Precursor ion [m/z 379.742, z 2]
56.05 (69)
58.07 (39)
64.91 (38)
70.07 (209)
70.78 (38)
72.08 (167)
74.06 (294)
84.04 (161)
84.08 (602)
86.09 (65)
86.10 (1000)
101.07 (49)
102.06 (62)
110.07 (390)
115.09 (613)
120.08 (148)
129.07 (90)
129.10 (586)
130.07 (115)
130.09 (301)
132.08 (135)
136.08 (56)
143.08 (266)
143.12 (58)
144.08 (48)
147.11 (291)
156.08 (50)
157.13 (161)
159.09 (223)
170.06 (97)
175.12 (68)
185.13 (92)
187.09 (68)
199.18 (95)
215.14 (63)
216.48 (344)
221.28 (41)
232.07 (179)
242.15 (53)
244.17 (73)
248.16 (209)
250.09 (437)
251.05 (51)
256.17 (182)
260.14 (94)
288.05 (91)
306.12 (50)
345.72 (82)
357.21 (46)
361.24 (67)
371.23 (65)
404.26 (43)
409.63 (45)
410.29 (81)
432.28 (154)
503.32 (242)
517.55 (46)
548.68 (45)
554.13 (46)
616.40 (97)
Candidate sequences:
* AALAALTK (prob. 0.99)
Formula: C34H63N9O10; Calculated mass: 757.4698 Da; Share of listed intensity explained: 52%; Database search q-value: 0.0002; Source protein: SEC23-interacting protein (Sec23ip, Q6NZC7); Organism: Mus musculus
Matched peaks:
56.05 (69) n/a
58.07 (39) n/a
64.91 (38) n/a
70.07 (209) n/a
70.78 (38) n/a
72.08 (167) n/a
74.06 (294) T immonium
84.04 (161) n/a
84.08 (602) K-NH3 immonium
86.09 (65) n/a
86.10 (1000) L/I immonium
101.07 (49) n/a
102.06 (62) n/a
110.07 (390) n/a
115.09 (613) a2
120.08 (148) n/a
129.07 (90) n/a
129.10 (586) y1-H2O
130.07 (115) n/a
130.09 (301) y1-NH3
132.08 (135) n/a
136.08 (56) n/a
143.08 (266) b2
143.12 (58) n/a
144.08 (48) n/a
147.11 (291) y1
156.08 (50) n/a
157.13 (161) n/a
159.09 (223) n/a
170.06 (97) n/a
175.12 (68) n/a
185.13 (92) n/a
187.09 (68) n/a
199.18 (95) n/a
215.14 (63) n/a
216.48 (344) n/a
221.28 (41) n/a
232.07 (179) n/a
242.15 (53) n/a
244.17 (73) n/a
248.16 (209) y2
250.09 (437) n/a
251.05 (51) n/a
256.17 (182) b3
260.14 (94) n/a
288.05 (91) n/a
306.12 (50) n/a
345.72 (82) n/a
357.21 (46) int(AALT)
361.24 (67) y3
371.23 (65) parent-NH3++
404.26 (43) n/a
409.63 (45) n/a
410.29 (81) n/a
432.28 (154) y4
503.32 (242) y5
517.55 (46) n/a
548.68 (45) n/a
554.13 (46) n/a
616.40 (97) y6

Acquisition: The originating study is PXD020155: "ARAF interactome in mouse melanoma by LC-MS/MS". The sample was prepared from Mus musculus. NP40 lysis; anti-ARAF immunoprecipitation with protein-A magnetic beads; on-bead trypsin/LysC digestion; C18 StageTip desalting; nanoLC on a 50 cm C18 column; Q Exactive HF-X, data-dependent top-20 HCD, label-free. Recorded for this sample: strain: NRAS-mutated mouse melanoma cells; material: cultured melanoma cells; medium: HAM F-12 with 10% fetal bovine serum; extract: anti-ARAF immunoprecipitation, on-bead tryptic digest. Protease: trypsin. Fragmentation: HCD; instrument: Q Exactive HF-X.